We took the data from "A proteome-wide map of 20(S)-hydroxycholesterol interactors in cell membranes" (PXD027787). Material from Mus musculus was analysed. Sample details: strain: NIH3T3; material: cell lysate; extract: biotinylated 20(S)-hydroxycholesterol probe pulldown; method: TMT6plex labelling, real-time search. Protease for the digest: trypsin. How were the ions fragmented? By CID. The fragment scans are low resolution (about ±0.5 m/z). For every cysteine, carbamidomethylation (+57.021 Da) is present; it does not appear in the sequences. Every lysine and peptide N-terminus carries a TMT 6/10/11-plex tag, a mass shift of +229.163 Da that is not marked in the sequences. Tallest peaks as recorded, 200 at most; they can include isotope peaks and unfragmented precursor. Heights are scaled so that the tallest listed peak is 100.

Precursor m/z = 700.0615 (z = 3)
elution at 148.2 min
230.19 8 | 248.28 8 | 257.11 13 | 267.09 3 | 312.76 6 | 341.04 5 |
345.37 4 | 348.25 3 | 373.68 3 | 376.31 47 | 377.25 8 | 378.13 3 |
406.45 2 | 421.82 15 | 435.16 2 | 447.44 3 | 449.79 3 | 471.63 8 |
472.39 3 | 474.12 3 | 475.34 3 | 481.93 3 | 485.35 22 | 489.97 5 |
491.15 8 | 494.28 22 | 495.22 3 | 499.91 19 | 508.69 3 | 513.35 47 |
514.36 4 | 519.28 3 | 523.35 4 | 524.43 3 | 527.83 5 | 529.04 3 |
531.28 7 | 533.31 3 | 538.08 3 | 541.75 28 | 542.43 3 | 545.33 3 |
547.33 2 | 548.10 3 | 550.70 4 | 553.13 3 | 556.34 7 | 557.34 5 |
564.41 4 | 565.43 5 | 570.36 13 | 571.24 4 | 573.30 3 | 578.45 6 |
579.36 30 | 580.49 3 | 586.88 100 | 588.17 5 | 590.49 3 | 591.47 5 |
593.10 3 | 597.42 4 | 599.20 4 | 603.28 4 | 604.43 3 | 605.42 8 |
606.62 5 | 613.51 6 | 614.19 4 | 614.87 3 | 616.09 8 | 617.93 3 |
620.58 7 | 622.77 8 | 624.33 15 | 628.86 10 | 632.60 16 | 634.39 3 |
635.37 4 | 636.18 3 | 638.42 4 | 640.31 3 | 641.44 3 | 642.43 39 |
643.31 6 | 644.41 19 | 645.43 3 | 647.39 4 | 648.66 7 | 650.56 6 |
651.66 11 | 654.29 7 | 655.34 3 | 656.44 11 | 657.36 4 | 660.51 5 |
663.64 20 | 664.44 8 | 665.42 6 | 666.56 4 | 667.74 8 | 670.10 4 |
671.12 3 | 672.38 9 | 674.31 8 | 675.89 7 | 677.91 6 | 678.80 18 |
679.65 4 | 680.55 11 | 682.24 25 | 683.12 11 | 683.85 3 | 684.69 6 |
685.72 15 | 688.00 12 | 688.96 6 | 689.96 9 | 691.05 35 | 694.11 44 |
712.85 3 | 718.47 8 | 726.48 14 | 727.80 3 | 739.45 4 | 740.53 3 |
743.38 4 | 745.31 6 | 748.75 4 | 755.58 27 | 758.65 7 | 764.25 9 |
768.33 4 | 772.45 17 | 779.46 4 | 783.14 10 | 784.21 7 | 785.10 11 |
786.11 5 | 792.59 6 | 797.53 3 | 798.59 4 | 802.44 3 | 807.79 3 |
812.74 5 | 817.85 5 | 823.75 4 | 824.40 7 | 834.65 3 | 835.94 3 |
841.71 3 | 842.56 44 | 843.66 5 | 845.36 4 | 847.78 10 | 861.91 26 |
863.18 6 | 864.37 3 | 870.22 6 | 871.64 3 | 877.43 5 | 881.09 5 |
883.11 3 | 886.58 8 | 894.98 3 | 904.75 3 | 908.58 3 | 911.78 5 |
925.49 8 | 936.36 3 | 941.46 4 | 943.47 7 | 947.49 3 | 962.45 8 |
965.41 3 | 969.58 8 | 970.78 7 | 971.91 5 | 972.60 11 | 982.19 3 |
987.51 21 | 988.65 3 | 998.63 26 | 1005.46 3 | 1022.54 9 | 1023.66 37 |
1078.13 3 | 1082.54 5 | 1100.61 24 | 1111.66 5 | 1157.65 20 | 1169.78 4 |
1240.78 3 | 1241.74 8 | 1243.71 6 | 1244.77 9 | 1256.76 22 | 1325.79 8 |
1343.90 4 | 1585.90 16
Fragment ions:
376.31,y1
377.25,y1 iso1
421.82,y5 2+
494.28,b6 2+
499.91,y7 2+
513.35,y2
514.36,y2 iso1
531.28,b2
570.36,b8-H2O 2+
579.36,b8 2+
624.33,y3-H2O
628.86,b9 2+
642.43,y3
643.31,y3 iso1
644.41,b3
645.43,b3 iso1
663.64,b10-H2O 2+ or y10 2+
672.38,b10 2+
694.11,precursor-H2O 3+
755.58,y4
772.45,b4
842.56,y5
843.66,y5 iso1
861.91,b13 2+
886.58,b5
969.58,b6-H2O
987.51,b6
988.65,b6 iso1
998.63,y7
1100.61,b7
1111.66,y8
1157.65,b8
1256.76,b9
1325.79,b10-H2O
1585.90,b12
Peptide call: DWIQNTLGVSLEHK
How sure: 0.99
Mods: only the fixed ones
Mass error: +0.1 ppm
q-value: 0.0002
Precursor neutral mass: 2097.163 Da
Order taken from the database: D1-W2